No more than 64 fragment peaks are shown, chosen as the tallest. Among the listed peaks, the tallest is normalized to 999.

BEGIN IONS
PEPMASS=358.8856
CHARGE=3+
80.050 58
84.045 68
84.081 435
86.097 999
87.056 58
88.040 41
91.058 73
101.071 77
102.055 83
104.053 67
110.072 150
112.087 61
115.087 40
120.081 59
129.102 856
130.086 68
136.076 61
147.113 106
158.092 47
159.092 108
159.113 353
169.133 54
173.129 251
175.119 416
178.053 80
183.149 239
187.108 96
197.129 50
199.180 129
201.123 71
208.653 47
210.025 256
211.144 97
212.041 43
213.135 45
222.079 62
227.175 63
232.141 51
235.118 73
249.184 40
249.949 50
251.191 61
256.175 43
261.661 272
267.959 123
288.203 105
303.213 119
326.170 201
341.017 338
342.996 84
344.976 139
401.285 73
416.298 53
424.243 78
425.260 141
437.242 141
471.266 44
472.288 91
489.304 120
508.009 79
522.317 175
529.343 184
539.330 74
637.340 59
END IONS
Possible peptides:
* KVPIDPHLR (0.99)
Molecular formula: C49H83N15O12
Precursor error: +0.4 ppm
Explained intensity: 37%
Backbone bonds with an ion: 6 of 8
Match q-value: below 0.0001
Measured neutral mass: 1073.635 Da
Ions assigned:
immonium K-NH3: 84.08
immonium L/I: 86.10
immonium D: 88.04
immonium H: 110.07
immonium R-NH3: 112.09
y1-NH3: 158.09
y1: 175.12
b2-NH3: 211.14
y3^2: 213.14
y4^2: 261.66
y2: 288.20
internal PID: 326.17
y7^2: 424.24
y3: 425.26
y4: 522.32
y5: 637.34

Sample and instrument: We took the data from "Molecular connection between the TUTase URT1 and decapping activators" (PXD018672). The material is from Arabidopsis thaliana. Enzyme: trypsin.